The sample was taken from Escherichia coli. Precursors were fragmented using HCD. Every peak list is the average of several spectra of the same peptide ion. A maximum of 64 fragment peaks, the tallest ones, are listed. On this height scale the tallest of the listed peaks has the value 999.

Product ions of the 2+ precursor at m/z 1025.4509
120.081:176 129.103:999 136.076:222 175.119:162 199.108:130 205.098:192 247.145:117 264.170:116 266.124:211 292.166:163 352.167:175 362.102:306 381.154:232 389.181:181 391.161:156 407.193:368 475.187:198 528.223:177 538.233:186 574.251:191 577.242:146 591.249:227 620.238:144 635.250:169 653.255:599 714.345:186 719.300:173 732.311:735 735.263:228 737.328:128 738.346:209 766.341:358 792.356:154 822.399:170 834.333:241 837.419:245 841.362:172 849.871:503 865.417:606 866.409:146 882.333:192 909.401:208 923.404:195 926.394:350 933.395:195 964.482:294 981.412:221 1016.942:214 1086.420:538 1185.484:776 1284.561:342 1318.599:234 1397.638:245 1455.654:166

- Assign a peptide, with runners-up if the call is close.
  #1 KYDMDLVVC[Carbamidomethyl]GHHQDFW	0.99

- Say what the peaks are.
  [(205.098, "y1"), (352.167, "y2"), (732.311, "y5"), (926.394, "y7"), (1086.420, "y8"), (1185.484, "y9"), (1284.561, "y10"), (1397.638, "y11"), (292.166, "b2"), (407.193, "b3"), (538.233, "b4"), (653.255, "b5"), (766.341, "b6"), (865.417, "b7"), (964.482, "b8"), (1318.599, "b11"), (1455.654, "b12"), (792.356, "b13++"), (849.871, "b14++"), (923.404, "b15++"), (577.242, "y4-H2O"), (389.181, "b3-H2O"), (635.250, "b5-H2O"), (841.362, "b14-NH3++"), (264.170, "a2"), (738.346, "a6"), (837.419, "a7"), (1016.942, "prec-NH3++"), (266.124, "internal HQ"), (362.102, "internal DMD"), (381.154, "internal HQD"), (391.161, "internal QDF"), (475.187, "internal DMDL"), (528.223, "internal HQDF"), (120.081, "F immonium"), (136.076, "Y immonium"), (866.409, "b7 isotope")]

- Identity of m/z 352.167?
  m/z 352.167 is due to y2, that is, the last 2 residues (FW), charge 1+.

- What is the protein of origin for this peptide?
  Universal stress protein A (uspA, P0AED0), residues 101 to 116.

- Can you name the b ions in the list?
  b2, b3, b4, b5, b6, b7, b8, b11, b12, b13, b14 and b15.